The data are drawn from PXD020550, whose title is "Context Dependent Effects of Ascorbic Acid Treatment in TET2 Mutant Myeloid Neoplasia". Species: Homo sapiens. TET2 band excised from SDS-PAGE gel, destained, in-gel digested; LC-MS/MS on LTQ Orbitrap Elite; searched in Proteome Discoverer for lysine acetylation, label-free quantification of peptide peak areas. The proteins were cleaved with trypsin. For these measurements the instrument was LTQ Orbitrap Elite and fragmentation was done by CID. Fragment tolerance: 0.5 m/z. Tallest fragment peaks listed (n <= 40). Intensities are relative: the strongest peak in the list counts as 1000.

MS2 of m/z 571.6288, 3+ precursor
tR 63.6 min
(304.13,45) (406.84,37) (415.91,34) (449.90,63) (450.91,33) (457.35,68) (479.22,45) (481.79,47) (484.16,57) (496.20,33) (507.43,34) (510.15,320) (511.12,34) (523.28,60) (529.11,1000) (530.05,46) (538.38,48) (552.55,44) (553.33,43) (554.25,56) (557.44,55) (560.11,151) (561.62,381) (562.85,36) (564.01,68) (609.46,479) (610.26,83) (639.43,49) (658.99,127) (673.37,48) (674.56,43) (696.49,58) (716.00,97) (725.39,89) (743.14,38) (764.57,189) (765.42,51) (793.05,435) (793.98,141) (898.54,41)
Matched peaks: 529.11 = y_14³⁺; 609.46 = y_10²⁺; 793.05 = y_14²⁺; 510.15 = y_13³⁺; 764.57 = y_13²⁺; 658.99 = y_11²⁺; 716.00 = y_12²⁺; 538.38 = y_8²⁺; 304.13 = y_2; 479.22 = b_6-NH3; 496.20 = b_6
Best candidate: GAGPNVAAIREIMEER (0.99)
Formula: C71H121N23O24S
Calculated monoisotopic mass: 1711.8676 Da
Error: -1.7 ppm
Bond coverage: 7 of 15
Species: Homo sapiens
Peptide ends: one end was not made by the enzyme
Residues the ladder does not order: G1-A2, I9-E14, E15-R16